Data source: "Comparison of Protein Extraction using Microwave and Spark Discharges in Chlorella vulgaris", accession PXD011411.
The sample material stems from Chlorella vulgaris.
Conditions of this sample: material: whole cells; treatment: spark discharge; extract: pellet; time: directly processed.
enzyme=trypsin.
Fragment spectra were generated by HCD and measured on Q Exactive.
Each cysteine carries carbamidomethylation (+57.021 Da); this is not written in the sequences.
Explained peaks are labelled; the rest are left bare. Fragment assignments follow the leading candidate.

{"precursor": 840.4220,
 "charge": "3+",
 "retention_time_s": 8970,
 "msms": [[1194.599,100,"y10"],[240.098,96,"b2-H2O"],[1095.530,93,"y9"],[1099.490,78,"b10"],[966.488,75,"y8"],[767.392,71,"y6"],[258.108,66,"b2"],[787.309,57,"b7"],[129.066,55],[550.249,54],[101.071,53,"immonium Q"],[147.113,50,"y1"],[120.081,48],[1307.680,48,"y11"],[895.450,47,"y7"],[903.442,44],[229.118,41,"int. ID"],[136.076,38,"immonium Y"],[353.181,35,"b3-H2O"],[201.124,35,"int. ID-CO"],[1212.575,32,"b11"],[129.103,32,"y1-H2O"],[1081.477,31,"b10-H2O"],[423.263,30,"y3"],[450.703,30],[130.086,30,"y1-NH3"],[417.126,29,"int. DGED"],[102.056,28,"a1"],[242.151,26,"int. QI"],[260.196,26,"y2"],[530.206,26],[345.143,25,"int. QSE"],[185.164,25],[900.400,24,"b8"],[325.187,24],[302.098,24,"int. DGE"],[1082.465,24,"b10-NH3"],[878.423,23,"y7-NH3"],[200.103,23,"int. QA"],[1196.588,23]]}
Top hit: EQIDGEDLQALLVEAQSEQYLK (confident)
PTMs: none; Calculated monoisotopic mass: 2518.2439 Da; Precursor error: +0.1 ppm; Bond coverage: 13 of 21; Source protein: AAA+ ATPase domain-containing protein (D9Q98_010527, A0A9D4TQK9); Location: 673-694; Protein's organism: Chlorella vulgaris; Stretches of unproven order: E1-Q2, I3-D7, Q9-A10, S17-Q19